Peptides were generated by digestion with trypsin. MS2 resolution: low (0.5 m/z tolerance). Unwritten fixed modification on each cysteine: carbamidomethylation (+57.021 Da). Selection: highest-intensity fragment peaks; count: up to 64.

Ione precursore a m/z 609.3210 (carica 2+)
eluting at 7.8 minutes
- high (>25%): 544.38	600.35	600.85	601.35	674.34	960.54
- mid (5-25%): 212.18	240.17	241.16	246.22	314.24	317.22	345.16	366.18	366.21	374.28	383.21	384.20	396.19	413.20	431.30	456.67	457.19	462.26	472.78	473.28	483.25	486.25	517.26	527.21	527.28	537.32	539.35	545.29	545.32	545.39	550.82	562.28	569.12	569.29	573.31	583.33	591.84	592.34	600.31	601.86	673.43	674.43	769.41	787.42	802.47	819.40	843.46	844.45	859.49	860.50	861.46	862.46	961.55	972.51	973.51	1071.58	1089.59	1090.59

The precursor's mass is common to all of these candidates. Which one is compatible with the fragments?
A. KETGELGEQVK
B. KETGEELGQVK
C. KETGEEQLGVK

It is B, KETGEELGQVK.

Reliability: almost certain
What each peak is:
240.17  b2-H2O
246.22  y2
374.28  y3
413.20  y4-H2O
431.30  y4
517.26  a5
544.38  y5
600.35  parent-H2O++
673.43  y6
674.34  b6
769.41  b7-H2O
787.42  b7
802.47  y7
844.45  b8
859.49  y8
860.50  y8 isotope
960.54  y9
961.55  y9 isotope
972.51  b9
973.51  b9 isotope
1071.58  b10
1089.59  y10